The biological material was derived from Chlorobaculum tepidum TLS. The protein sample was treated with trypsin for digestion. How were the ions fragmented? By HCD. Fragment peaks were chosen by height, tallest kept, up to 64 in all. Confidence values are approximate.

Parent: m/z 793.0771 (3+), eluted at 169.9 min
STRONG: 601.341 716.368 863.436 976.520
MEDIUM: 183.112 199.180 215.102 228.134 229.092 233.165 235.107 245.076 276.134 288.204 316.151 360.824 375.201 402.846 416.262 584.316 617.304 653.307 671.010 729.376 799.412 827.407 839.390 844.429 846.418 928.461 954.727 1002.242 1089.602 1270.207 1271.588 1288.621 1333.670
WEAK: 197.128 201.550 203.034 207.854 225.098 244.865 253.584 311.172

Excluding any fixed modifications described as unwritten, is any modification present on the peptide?
Modifications to report: none.

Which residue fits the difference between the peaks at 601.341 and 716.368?
The interval measures 115.027 and matches aspartate (D), residue mass 115.027.

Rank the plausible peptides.
GAVFQNNITVDELLFDGQQIR (prob. 0.99)

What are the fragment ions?
288.204 [y2], 416.262 [y3], 601.341 [y5], 716.368 [y6], 863.436 [y7], 976.520 [y8], 1089.602 [y9], 1333.670 [y11], 228.134 [b3], 375.201 [b4], 617.304 [b6], 844.429 [b8], 1288.621 [b12], 584.316 [y5-NH3], 846.418 [y7-NH3], 827.407 [b8-NH3], 1271.588 [b12-NH3], 215.102 [int. VD], 229.092 [int. NN], 245.076 [int. DE], 276.134 [int. FQ], 316.151 [int. TVD]

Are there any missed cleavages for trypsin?
Zero missed sites.

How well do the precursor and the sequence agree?
Since the calculated m/z is 793.0764, the error works out to +0.9 ppm.

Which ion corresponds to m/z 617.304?
Identity of m/z 617.304: b6 - the first 6 residues (GAVFQN), charge 1+.

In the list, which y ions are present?
y2, y3, y5, y6, y7, y8, y9 and y11.